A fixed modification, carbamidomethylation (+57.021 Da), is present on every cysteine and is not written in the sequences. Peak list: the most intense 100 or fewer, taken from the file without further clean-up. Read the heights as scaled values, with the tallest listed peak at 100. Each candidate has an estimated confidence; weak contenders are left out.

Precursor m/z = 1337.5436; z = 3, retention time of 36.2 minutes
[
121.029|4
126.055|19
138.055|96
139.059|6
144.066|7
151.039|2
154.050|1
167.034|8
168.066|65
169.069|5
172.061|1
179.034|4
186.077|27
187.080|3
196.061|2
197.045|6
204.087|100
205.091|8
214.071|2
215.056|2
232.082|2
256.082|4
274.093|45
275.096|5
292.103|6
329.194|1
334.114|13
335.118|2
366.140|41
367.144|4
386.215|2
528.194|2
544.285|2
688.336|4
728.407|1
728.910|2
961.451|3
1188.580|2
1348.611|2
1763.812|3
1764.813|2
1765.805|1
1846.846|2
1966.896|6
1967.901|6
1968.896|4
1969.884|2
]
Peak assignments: -
Suggested sequence: no peptide assigned
Precursor neutral mass: 4009.609 Da

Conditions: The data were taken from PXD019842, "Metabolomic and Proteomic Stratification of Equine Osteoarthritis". The sample analysed here came from Equus caballus. Sample conditions: material: synovial fluid; extract: native (no depletion). Proteins were proteolysed with trypsin. Acquired on Q Exactive.